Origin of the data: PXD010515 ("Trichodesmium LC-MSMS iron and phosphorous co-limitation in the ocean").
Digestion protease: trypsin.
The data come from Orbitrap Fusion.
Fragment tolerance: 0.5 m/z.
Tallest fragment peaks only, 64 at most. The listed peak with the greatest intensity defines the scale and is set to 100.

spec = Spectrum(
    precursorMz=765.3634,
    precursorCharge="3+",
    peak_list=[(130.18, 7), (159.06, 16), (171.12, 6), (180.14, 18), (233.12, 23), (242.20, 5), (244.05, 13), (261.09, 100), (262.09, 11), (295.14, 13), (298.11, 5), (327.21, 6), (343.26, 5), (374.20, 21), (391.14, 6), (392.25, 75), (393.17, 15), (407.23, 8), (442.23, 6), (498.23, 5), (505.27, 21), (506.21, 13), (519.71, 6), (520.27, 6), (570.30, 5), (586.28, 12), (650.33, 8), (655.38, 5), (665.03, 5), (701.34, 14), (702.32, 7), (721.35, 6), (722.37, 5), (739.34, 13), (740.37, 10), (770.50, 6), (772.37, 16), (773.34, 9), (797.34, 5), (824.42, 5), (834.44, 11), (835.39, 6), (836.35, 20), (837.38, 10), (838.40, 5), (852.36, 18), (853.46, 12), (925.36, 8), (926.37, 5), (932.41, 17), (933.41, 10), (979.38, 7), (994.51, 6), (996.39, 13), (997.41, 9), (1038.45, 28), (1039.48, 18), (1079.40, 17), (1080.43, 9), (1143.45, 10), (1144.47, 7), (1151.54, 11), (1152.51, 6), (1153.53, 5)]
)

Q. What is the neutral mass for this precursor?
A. (m/z − 1.00728) × 3 = 2293.068 Da.

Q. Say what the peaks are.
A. y3 (407.23); y5 (650.33); y7 (836.35); y8 (996.39); y9 (1143.45); b2 (171.12); b7 (739.34); b8 (852.36); b9 (1038.45); b9 2+ (519.71); b10 (1151.54); y8-NH3 (979.38); b8-H2O (834.44); a8 (824.42); Imm-W (159.06); b8-H2O iso1 (835.39); y7 iso1 (837.38); b8 iso1 (853.46); y8 iso1 (997.41); b9 iso1 (1039.48); y9 iso1 (1144.47); b10 iso1 (1152.51)

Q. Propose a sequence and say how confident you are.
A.
* LGAIC[+57.0215]HSLWLFC[+57.0215]ADNEM[+15.9949]LK, probability 0.99